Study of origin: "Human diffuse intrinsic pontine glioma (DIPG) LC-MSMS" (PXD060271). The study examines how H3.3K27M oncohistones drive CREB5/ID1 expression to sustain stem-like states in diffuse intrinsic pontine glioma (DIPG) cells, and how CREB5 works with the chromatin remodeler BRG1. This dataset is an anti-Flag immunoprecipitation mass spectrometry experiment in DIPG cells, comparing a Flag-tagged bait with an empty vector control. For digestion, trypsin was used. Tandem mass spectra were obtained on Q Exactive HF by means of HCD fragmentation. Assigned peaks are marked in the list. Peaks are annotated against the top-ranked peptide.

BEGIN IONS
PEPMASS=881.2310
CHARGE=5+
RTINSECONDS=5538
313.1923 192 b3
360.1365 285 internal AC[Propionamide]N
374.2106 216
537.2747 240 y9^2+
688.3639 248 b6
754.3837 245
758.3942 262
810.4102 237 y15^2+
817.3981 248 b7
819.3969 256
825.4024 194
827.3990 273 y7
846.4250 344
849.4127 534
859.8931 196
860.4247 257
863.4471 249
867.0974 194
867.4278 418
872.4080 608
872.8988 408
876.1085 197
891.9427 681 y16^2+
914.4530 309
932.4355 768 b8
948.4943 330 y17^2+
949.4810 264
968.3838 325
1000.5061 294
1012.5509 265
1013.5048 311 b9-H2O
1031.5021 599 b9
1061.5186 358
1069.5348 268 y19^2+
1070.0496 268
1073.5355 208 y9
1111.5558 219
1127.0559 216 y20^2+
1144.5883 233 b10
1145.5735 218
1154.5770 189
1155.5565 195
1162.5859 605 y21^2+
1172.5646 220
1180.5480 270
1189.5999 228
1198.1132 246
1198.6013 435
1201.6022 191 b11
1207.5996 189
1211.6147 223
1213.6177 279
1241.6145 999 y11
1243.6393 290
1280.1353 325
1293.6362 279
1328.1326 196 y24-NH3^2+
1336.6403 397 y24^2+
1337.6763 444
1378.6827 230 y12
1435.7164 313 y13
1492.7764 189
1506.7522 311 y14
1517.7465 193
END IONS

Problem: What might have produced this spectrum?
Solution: QALVEFEDVLGAC[Propionamide]NAVNYAADNQIYIAGHPAFVNYSTSQK (strong)

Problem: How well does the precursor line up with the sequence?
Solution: theoretical_mz=881.2275; error=+4.0 ppm.

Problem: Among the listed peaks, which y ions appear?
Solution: y7, y9, y11, y12, y13, y14, y15, y16, y17, y19, y20, y21 and y24.